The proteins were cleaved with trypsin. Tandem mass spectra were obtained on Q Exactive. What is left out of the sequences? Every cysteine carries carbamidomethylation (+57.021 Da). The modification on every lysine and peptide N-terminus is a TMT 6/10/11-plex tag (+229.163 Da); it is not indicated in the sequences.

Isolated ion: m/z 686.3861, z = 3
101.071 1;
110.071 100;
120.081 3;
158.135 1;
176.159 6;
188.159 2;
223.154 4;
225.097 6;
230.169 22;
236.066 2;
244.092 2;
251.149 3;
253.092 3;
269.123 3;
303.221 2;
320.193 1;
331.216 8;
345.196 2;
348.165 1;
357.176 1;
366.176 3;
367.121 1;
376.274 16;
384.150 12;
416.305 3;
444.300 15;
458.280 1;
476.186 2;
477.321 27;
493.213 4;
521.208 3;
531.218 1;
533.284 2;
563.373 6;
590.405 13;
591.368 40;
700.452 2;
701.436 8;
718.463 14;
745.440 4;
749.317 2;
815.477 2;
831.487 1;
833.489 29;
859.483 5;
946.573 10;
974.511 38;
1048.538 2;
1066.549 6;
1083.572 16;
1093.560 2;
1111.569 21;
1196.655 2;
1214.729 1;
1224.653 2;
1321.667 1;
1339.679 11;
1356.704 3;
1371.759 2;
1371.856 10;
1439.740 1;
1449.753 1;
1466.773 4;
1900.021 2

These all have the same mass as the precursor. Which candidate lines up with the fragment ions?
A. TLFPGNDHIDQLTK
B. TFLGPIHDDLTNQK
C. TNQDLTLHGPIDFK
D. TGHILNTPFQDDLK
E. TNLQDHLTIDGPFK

Option A.

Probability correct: 99%
Fragment matches:
- immonium Q, 101.071
- immonium H, 110.071
- immonium F, 120.081
- internal HI-CO, 223.154
- internal DH-CO, 225.097
- intact tag, 230.169
- internal DQ, 244.092
- internal HI, 251.149
- internal DH, 253.092
- internal PGN, 269.123
- a1, 303.221
- b1, 331.216
- internal IDQ, 357.176
- internal DHI, 366.176
- y1, 376.274
- internal PGND, 384.150
- a2, 416.305
- b2, 444.300
- y2, 477.321
- internal PGNDH, 521.208
- a3, 563.373
- y3, 590.405
- b3, 591.368
- y4-H2O, 700.452
- y4-NH3, 701.436
- y4, 718.463
- b5, 745.440
- y5-H2O, 815.477
- a6, 831.487
- y5, 833.489
- b6, 859.483
- y6, 946.573
- b7, 974.511
- a8, 1083.572
- b8-H2O, 1093.560
- b8, 1111.569
- a9, 1196.655
- b9, 1224.653
- b10-H2O, 1321.667
- b10, 1339.679
- y11, 1466.773